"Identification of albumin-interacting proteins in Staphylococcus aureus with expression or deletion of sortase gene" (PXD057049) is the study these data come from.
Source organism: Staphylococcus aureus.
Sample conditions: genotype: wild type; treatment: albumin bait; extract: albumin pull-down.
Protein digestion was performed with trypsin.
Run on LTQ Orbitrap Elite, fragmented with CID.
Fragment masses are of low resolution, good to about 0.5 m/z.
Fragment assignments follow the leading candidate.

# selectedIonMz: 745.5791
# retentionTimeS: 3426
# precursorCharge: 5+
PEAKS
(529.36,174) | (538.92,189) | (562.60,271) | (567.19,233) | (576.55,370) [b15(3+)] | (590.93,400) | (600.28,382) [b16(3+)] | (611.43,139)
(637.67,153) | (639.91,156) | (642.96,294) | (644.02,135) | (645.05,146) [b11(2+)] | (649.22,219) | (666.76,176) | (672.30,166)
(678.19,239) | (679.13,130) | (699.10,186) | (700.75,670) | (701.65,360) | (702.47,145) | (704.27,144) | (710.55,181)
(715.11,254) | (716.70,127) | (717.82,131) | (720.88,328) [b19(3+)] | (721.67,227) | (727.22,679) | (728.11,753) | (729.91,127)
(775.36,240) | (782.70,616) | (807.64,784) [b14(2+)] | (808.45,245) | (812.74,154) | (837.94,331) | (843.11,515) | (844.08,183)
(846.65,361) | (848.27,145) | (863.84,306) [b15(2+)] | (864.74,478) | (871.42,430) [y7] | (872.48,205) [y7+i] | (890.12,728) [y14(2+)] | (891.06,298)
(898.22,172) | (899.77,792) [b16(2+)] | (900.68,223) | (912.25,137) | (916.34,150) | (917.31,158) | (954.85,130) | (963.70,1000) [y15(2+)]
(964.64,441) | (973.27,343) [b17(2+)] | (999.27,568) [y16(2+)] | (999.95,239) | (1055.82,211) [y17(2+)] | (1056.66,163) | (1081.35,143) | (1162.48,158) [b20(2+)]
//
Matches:
1) FKDLGEEHFKGLVLIAFSQYLQQC(+57.02)PFDEHVK picked at isotope +1 | fairly high
Mods: carbamidomethylation on C24
Chemical formula: C173H256N42O48S
Source protein: Albumin (ALB, P02769)
Species: Bos taurus